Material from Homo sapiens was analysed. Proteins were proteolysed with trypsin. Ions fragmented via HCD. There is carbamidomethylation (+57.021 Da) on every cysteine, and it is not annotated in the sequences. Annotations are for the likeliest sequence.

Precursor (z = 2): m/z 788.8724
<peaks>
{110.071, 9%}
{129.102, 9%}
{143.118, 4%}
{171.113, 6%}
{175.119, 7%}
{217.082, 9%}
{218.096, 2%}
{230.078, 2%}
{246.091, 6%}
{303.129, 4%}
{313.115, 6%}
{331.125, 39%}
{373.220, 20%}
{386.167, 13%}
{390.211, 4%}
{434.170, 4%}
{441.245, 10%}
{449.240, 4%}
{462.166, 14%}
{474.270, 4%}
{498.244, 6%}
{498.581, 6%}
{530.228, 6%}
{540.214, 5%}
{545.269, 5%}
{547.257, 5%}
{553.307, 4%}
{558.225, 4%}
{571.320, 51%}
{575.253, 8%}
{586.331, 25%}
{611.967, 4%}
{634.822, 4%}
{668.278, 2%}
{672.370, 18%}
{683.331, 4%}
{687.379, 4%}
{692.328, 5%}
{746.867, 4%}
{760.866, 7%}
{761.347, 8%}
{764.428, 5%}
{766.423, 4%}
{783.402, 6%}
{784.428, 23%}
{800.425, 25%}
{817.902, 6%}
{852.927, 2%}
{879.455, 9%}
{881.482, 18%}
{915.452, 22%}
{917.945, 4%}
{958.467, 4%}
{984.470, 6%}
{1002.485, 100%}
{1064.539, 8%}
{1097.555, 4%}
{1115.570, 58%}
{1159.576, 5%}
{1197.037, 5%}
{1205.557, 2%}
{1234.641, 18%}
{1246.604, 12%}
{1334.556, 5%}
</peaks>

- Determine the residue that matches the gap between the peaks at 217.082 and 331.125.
  Delta = 114.043; match: asparagine (N) (residue mass 114.043).

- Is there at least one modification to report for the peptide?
  No reportable modification.

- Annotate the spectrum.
  175.12 (y1), 217.08 (b2), 218.10 (int. NM-CO), 230.08 (int. DN), 246.09 (int. NM), 303.13 (a3), 313.12 (b3-H2O), 331.13 (b3), 373.22 (y3), 434.17 (a4), 462.17 (b4), 474.27 (y4), 547.26 (a5), 553.31 (y5-H2O), 558.23 (b5-NH3), 571.32 (y5), 575.25 (b5), 672.37 (y6), 783.40 (y7-NH3), 800.43 (y7), 915.45 (y8), 984.47 (y9-H2O), 1002.49 (y9), 1097.56 (y10-H2O), 1115.57 (y10), 1246.60 (y11)

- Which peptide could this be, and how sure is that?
  TDNMLSDQTPTPTR
Confidence in the match: 0.90